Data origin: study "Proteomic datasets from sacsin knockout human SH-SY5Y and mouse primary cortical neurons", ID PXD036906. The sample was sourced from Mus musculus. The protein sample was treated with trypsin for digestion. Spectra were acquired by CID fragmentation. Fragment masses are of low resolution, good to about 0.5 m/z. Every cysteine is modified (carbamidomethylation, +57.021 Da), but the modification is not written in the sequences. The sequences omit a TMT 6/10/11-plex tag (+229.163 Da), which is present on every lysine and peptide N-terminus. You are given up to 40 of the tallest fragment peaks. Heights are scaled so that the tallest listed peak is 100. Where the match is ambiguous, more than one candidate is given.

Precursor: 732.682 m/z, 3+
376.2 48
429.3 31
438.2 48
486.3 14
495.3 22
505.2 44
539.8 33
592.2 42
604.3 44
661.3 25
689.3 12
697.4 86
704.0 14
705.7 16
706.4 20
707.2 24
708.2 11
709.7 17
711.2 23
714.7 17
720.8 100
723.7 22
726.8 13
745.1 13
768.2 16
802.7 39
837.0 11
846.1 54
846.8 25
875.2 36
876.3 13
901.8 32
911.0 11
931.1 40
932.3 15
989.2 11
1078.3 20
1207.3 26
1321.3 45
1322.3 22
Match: SQCYYFENPADSEK (confident, 99%)
Modifications: only the fixed ones; Chemical formula: C91[13C]8H144N20[15N]2O32S; Calculated monoisotopic mass: 2195.0247 Da; Share of listed intensity explained: 66%; Backbone bonds with an ion: 10 of 13; Organism: Mus musculus
Peak annotations:
b12(2+)	846.1
y6(2+)	438.2
y1	376.2
b8	1321.3
y2	505.2
b7(2+)	604.3
y3	592.2
b5	931.1
b11(2+)	802.7
y6	875.2
b13-18(2+)	901.8
b7	1207.3
b8(2+)	661.3
y4	707.2
b8 isotope	1322.3
y7(2+)	495.3
b6	1078.3
y10(2+)	714.7
b9(2+)	709.7
y10-18(2+)	705.7
b4	768.2
b5 isotope	932.3
y7-18(2+)	486.3
parent-18(3+)	726.8
b10(2+)	745.1
y4 isotope	708.2
y7	989.2
b13(2+)	911.0